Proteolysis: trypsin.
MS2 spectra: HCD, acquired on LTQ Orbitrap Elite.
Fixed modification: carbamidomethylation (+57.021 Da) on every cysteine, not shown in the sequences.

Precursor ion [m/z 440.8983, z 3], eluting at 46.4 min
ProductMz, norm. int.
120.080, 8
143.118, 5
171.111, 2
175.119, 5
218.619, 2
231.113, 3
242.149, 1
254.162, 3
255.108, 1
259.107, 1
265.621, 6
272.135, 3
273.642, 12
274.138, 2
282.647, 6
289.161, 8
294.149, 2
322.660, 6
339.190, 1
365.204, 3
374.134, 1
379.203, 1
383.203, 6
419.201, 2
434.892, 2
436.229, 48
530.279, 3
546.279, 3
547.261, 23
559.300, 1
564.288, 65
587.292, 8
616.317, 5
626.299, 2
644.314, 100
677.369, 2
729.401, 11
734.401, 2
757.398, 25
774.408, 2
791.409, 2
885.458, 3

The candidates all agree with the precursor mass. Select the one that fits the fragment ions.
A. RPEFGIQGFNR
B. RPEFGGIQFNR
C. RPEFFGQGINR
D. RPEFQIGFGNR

B (RPEFGGIQFNR).

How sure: firm
Assignments: 120.080 = imm F, 143.118 = int GI-28, 171.111 = int GI, 175.119 = y1, 218.619 = y3^2, 242.149 = int IQ, 254.162 = b2, 272.135 = y2-17, 282.647 = y4^2, 289.161 = y2, 294.149 = b5^2, 322.660 = b6^2, 339.190 = y5^2, 379.203 = b7^2, 383.203 = b3, 419.201 = y3-17, 434.892 = p-18^3, 436.229 = y3, 546.279 = y4-18, 547.261 = y4-17, 559.300 = a5, 564.288 = y4, 587.292 = b5, 616.317 = a6, 626.299 = b6-18, 644.314 = b6, 677.369 = y5, 729.401 = a7, 757.398 = b7, 791.409 = y7, 885.458 = b8